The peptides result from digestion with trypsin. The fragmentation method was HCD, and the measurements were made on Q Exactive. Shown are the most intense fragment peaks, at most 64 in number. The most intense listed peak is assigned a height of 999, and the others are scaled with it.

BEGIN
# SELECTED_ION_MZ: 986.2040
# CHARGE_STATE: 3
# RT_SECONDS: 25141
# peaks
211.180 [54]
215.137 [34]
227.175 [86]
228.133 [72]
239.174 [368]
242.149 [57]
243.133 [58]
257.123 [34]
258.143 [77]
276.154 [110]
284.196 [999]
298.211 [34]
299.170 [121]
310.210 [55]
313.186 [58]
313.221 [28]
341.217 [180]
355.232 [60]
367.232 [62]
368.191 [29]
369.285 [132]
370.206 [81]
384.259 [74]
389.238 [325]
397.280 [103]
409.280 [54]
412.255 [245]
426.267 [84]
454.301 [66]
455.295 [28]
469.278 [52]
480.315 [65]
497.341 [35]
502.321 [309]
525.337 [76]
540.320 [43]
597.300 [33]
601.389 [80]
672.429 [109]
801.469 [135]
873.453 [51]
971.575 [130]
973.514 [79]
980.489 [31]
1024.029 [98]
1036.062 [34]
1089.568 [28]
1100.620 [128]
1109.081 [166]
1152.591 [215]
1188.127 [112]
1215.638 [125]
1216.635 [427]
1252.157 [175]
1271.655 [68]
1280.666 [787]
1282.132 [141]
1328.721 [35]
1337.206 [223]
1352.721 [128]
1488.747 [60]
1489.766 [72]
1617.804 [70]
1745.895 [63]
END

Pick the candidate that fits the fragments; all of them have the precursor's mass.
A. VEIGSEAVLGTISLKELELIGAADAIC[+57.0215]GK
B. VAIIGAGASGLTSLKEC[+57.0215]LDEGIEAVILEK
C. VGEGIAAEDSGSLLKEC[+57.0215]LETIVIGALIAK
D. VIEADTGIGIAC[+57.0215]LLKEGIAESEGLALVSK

The answer is B. Matched b and y ions per candidate: 0 for A, 27 for B, 1 for C and 0 for D.

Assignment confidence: 0.99
Assigned peaks:
  284.20 b3
  1280.67 y25(2+)
  1216.64 y23(2+)
  389.24 y3
  502.32 y4
  1337.21 y26(2+)
  1152.59 y21(2+)
  1252.16 y24(2+)
  1109.08 y20(2+)
  801.47 y7
  369.29 a4
  971.58 y9
  1100.62 y10
  1215.64 y11
  299.17 int(IGAG)
  1188.13 y22(2+)
  276.15 y2
  672.43 y6
  397.28 b4
  1024.03 y18(2+)
  227.18 int(II)
  601.39 y5
  973.51 y17(2+)
  258.14 y2-H2O
  525.34 b6
  1617.80 y14
  1271.66 y25-H2O(2+)
  454.30 b5
  1745.90 y15
  1488.75 y13
  355.23 int(AIIG)
  243.13 int(IE)
  242.15 int(IGA)
  873.45 y15(2+)
  497.34 a6
  1328.72 y12
  298.21 int(AII)
  215.14 int(LT)
  257.12 int(GAGA)